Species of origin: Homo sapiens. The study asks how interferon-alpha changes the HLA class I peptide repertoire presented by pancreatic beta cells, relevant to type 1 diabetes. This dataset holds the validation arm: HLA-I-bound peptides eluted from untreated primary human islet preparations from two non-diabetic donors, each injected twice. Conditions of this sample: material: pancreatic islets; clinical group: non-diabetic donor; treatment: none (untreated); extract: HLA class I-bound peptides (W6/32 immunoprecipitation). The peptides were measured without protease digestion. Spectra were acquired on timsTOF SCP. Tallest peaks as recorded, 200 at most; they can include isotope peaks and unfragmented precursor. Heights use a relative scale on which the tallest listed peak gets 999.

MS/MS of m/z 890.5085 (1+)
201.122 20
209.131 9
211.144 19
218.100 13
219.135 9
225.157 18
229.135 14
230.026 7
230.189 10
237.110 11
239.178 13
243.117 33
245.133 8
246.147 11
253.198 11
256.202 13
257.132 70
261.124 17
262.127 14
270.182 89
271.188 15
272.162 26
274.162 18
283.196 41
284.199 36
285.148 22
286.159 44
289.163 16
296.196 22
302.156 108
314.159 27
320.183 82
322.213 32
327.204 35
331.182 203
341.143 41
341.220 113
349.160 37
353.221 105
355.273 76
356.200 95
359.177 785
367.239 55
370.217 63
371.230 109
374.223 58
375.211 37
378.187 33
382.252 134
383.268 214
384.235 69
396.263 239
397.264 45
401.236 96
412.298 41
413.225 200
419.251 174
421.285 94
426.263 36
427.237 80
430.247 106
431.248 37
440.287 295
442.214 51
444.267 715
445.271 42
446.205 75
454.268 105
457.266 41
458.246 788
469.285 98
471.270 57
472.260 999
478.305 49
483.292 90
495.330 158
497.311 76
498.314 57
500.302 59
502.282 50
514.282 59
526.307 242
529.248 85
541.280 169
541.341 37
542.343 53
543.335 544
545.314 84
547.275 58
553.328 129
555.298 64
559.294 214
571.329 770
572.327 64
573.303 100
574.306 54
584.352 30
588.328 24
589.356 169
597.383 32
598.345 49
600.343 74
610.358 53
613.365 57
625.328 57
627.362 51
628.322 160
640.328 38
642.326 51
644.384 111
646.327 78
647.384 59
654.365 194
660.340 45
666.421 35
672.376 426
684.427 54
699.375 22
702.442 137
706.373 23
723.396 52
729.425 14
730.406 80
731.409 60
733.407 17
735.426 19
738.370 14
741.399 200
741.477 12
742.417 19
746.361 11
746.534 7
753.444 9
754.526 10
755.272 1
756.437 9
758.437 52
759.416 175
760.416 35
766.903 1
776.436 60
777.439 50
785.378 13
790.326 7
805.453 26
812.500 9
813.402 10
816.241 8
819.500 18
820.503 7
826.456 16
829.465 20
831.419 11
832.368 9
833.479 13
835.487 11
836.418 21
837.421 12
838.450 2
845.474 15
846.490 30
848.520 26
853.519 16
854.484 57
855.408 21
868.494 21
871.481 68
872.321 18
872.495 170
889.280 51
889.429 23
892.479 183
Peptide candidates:
1. GMIGLVTSL | high, 99%
Formula: C39H71N9O12S; Theoretical neutral mass: 889.4943 Da; Precursor mass error: +7.8 ppm; Cleavages seen: 8 of 8; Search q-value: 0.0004; Protein match: DNA damage-binding protein 1 (DDB1, Q16531); Location: 1035-1043; Species: Homo sapiens
Peak labels: [(219.135, "y2"), (320.183, "y3"), (419.251, "y4"), (589.356, "y6"), (702.442, "y7"), (833.479, "y8"), (302.156, "b3"), (359.177, "b4"), (472.260, "b5"), (571.329, "b6"), (672.376, "b7"), (759.416, "b8"), (201.122, "y2-H2O"), (401.236, "y4-H2O"), (684.427, "y7-H2O"), (654.365, "b7-H2O"), (741.399, "b8-H2O"), (274.162, "a3"), (331.182, "a4"), (444.267, "a5"), (543.335, "a6"), (644.384, "a7"), (731.409, "a8"), (872.495, "precursor-H2O"), (270.182, "internal-GLV"), (284.199, "internal-IGL"), (371.230, "internal-GLVT"), (383.268, "internal-IGLV"), (271.188, "internal-GLV isotope"), (445.271, "a5 isotope"), (572.327, "b6 isotope"), (760.416, "b8 isotope")]